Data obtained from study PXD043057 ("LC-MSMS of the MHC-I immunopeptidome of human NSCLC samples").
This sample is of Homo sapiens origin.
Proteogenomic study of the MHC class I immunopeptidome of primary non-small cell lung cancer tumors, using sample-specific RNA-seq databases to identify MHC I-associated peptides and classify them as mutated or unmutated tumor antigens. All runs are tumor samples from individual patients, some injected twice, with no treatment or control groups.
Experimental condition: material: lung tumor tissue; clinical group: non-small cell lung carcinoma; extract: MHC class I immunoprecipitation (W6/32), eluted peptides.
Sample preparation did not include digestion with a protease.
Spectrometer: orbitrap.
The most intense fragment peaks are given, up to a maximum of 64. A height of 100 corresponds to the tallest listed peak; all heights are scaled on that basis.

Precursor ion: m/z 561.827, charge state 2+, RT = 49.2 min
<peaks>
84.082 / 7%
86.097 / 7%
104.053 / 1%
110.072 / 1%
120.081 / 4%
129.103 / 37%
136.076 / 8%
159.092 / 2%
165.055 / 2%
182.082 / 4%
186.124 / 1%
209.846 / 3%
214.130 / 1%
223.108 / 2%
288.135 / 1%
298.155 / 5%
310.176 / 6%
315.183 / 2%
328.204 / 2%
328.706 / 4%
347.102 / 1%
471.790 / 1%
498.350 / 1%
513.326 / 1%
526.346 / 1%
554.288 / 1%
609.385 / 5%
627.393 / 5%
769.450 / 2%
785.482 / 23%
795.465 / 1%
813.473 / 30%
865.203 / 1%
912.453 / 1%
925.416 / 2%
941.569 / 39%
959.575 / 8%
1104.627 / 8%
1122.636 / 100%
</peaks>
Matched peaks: immonium K-NH3 (84.082), immonium L/I (86.097), immonium Y (136.076), immonium W (159.092), y1 (182.082), b2 (214.130), y2 (310.176), a5 (498.350), b5 (526.346), b6-H2O (609.385), b6 (627.393), a7 (785.482), b7-H2O (795.465), b7 (813.473), b8 (941.569), precursor (1122.636)
Proposed peptides:
  GRKALTWKY (99%)
PTMs: none
Elemental formula: C53H83N15O12
Calculated mass: 1121.6346 Da
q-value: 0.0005
Source protein: F-box only protein 21 (FBXO21, O94952)
Protein positions: 156-164
Observed mass: 1121.639 Da
Stretches of unproven order: G1-R2, K3-L5